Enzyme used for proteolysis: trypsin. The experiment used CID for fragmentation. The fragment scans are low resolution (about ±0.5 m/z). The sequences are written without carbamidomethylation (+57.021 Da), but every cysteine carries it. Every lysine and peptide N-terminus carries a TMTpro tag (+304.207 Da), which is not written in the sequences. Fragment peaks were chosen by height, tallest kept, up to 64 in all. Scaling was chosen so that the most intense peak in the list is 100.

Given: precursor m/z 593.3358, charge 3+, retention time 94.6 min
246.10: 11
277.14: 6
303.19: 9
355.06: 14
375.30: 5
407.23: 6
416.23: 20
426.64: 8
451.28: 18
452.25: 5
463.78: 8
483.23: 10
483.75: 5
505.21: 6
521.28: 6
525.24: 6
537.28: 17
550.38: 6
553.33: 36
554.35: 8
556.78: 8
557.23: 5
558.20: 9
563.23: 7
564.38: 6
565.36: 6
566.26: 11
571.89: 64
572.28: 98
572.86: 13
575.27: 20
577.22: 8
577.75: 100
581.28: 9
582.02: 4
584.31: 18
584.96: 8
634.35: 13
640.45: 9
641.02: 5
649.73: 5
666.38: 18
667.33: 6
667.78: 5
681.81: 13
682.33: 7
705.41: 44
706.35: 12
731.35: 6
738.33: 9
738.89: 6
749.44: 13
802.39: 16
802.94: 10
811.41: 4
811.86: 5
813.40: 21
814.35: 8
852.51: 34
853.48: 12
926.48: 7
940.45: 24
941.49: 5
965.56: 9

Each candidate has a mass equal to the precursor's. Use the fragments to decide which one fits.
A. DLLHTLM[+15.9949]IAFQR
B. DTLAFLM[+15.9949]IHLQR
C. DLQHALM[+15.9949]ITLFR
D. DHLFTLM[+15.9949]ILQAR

It's B: DTLAFLM[+15.9949]IHLQR.

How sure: very high
Annotation:
  277.14 y4^2
  303.19 y2
  407.23 y6^2
  416.23 y3
  463.78 y7^2
  483.23 b6^2
  521.28 b2
  537.28 y8^2
  553.33 y4
  554.35 y4 M+1
  556.78 b7^2
  634.35 b3
  666.38 y5
  667.33 y5 M+1
  681.81 b9^2
  705.41 b4
  706.35 b4 M+1
  738.33 b10^2
  802.39 b11^2
  813.40 y6
  814.35 y6 M+1
  852.51 b5
  853.48 b5 M+1
  926.48 y7
  965.56 b6